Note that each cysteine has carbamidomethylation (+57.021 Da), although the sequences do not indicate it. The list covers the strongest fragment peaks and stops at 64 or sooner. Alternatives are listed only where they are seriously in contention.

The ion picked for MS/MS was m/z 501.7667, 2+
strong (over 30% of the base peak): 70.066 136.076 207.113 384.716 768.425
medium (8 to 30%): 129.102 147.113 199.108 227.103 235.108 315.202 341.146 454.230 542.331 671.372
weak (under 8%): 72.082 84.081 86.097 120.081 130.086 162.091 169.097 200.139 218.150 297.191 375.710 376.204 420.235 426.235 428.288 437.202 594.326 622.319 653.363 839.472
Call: YAPENLPAK (very strong, 99%)
Molecular formula: C46H71N11O14 | Precursor error: +0.6 ppm | Cleavages seen: 8 of 8 | Source protein: Ribosomal protein S14 (GL50803_007878, E2RU83) | Peptide ends: one end was not made by the enzyme | Order taken from the database: none
Interpreted peaks: 70.066 is imm(P), 84.081 is imm(K-NH3), 86.097 is imm(L/I), 129.102 is y1-H2O, 130.086 is y1-NH3, 136.076 is imm(Y), 147.113 is y1, 169.097 is AP internal, 199.108 is PE-CO internal, 200.139 is y2-H2O, 207.113 is a2, 218.150 is y2, 227.103 is PE internal, 235.108 is b2, 297.191 is y3-H2O, 315.202 is y3, 341.146 is PEN internal, 375.710 is y7-H2O(2+), 376.204 is y7-NH3(2+), 384.716 is y7(2+), 420.235 is y8(2+), 428.288 is y4, 454.230 is PENL internal, 542.331 is y5, 622.319 is PENLPA internal, 653.363 is y6-H2O, 671.372 is y6, 768.425 is y7

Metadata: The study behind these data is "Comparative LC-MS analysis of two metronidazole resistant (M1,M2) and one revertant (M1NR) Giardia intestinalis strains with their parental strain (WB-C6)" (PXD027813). The sample was obtained from Giardia lamblia ATCC 50803. Trophozoites grown to 80% confluence in TYI-S-33, PBS-washed pellets lysed in octyl glucopyranoside/6 M urea, reduced, alkylated, on-filter trypsin digest; label-free 150 min C18 reversed-phase gradient on Q Exactive Plus Orbitrap. Conditions of this sample: material: trophozoite cells; medium: TYI-S-33; strain: WB-C6; genotype: parental, metronidazole sensitive. Digestion of the proteins employed trypsin. MS/MS on Q Exactive Plus, fragmentation by HCD.